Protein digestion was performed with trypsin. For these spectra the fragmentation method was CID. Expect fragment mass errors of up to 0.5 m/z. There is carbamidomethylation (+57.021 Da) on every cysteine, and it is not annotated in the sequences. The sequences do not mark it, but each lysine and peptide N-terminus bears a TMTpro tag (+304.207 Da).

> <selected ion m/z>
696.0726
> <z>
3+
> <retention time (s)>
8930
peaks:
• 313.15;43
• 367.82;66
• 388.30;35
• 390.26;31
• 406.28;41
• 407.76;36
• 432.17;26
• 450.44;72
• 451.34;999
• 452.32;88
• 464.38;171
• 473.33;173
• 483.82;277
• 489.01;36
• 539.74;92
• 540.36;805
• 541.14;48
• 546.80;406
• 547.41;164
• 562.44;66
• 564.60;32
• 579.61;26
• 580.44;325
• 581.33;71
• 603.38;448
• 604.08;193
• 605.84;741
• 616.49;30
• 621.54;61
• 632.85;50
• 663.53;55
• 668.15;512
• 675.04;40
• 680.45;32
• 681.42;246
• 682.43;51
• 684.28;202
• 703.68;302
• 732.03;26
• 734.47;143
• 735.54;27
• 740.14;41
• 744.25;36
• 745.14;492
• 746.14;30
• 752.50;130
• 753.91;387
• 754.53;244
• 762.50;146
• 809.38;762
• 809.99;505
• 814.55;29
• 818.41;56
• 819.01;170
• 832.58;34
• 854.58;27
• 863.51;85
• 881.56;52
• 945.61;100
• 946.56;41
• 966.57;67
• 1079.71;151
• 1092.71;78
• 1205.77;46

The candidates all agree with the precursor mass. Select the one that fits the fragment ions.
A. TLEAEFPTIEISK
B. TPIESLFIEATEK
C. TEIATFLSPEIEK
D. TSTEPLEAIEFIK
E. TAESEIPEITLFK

B, namely TPIESLFIEATEK. Matched b and y ions stand at 6 for A, 13 for B, 4 for C, 4 for D and 4 for E.

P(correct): 99%
Peak identities: 451.34 -> y1+, 580.44 -> y2+, 681.42 -> y3+, 752.50 -> y4+, 881.56 -> y5+, 406.28 -> b1+, 616.49 -> b3+, 832.58 -> b5+, 945.61 -> b6+, 473.33 -> b6++, 1092.71 -> b7+, 546.80 -> b7++, 1205.77 -> b8+, 603.38 -> b8++, 668.15 -> b9++, 703.68 -> b10++, 753.91 -> b11++, 734.47 -> y4-H2O+, 863.51 -> y5-H2O+, 814.55 -> b5-H2O+, 464.38 -> b6-H2O++, 745.14 -> b11-H2O++, 809.38 -> b12-H2O++, 452.32 -> y1+ isotope, 581.33 -> y2+ isotope, 682.43 -> y3+ isotope, 946.56 -> b6+ isotope